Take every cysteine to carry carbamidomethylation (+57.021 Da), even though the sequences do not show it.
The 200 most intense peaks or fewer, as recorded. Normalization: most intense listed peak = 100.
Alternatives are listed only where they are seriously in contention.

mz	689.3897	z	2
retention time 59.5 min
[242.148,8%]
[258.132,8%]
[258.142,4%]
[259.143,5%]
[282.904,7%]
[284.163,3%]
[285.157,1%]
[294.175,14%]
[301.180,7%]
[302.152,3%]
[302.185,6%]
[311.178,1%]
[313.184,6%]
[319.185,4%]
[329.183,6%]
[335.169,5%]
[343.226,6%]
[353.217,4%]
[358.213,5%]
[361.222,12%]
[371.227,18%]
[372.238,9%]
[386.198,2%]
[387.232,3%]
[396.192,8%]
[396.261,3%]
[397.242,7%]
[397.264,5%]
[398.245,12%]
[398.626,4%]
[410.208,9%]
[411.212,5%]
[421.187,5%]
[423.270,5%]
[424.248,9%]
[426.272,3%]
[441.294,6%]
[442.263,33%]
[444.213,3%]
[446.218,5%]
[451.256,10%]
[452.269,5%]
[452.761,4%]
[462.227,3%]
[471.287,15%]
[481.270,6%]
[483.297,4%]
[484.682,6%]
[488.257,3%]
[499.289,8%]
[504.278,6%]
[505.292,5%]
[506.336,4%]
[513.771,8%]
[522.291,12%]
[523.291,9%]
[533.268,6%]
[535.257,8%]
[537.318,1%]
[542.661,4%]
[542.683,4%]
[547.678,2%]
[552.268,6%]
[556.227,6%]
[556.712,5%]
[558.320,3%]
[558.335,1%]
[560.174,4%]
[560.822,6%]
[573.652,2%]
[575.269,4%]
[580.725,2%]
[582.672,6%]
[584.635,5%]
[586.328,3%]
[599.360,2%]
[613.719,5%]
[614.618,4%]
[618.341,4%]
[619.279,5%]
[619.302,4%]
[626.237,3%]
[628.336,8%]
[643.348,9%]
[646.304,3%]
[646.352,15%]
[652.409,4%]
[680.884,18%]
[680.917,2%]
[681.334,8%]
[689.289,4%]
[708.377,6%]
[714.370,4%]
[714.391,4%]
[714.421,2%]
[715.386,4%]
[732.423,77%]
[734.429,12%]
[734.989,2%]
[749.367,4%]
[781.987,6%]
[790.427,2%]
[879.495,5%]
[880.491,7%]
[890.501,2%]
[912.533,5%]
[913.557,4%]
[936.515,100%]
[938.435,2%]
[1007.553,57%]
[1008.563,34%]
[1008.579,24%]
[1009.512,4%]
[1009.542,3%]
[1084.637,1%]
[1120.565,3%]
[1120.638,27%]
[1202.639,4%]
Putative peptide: SGLLAGFPLIDFK
Reliability: 0.99
Chemical formula: C67H104N14O17
Precursor error: -4.0 ppm
Cleavages seen: 7 of 12
Source protein: Elongation factor G (fusA, B8H414)
Protein positions: 552-564
Neutral mass: 1376.765 Da
Stretches of unproven order: S1-L3, P8-L9, I10-D11, F12-K13
Ion assignments:
mz,ion
242.148,internal LAG
258.142,b3
294.175,y2
353.217,b4-H2O
358.213,internal FPL
371.227,b4
424.248,b5-H2O
442.263,b5
471.287,a6
481.270,b6-H2O
499.289,b6
504.278,y9++
522.291,y4
560.822,y10++
618.341,y5-NH3
628.336,b7-H2O
646.352,b7
680.884,prec-NH3++
714.421,y6-H2O
732.423,y6
879.495,y7
936.515,y8
1007.553,y9
1008.563,y9 isotope
1120.638,y10

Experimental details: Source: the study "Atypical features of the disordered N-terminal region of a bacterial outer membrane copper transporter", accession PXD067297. The specimen is from Caulobacter vibrioides NA1000. Conditions of this sample: strain: NA1000; medium: PYE. Peptides were generated by digestion with trypsin. The spectra were recorded on timsTOF Pro.